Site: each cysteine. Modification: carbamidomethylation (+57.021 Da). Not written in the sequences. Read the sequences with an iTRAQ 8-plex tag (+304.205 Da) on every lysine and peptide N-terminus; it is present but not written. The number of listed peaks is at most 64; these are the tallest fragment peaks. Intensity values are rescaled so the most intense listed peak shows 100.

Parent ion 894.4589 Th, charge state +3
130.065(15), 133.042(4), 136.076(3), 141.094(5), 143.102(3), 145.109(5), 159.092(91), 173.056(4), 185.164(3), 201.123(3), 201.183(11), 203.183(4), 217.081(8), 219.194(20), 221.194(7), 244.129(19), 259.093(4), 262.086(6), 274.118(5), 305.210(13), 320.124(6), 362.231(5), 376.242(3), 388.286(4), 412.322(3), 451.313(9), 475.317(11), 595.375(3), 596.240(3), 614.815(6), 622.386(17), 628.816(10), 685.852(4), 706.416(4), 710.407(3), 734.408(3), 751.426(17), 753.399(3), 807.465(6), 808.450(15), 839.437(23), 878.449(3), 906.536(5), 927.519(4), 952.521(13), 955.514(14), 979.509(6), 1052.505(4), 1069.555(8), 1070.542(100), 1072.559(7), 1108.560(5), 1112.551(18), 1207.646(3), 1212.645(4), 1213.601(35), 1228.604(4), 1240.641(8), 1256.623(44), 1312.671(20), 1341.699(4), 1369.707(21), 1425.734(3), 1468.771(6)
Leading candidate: GLFEGFDWLVTCIKGDES, very high
Calculated monoisotopic mass: 2680.3668 Da
Precursor error: -4.5 ppm
Matched intensity: 69%
Bonds covered: 13 of 17
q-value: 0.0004
Protein: Uncharacterized protein (PTTT1_LOCUS2864, A0A8J9RZH0)
Organism: Phaeodactylum tricornutum
Measured neutral mass: 2680.355 Da
Order not shown by the fragments: K14-S18
Peaks accounted for: 1070.54 [b7], 159.09 [W immonium], 1256.62 [b8], 1213.60 [y8], 839.44 [y5], 1369.71 [b9], 1312.67 [y9], 1112.55 [y7], 622.39 [b3], 751.43 [b4], 808.45 [b5], 955.51 [b6], 305.21 [tag ion], 952.52 [y6], 475.32 [b2], 217.08 [y2-H2O], 1468.77 [b10], 807.47 [int TCIK], 320.12 [int GFD], 262.09 [int TC], 362.23 [b1], 927.52 [a6], 133.04 [C(cam) immonium], 173.06 [int GD], 706.42 [int CIK], 201.12 [int VT]

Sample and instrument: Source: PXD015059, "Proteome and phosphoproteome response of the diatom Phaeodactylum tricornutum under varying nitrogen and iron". Organism: Phaeodactylum tricornutum. The sample: material: cells. The proteins underwent trypsin digestion. Measured on LTQ Orbitrap Velos.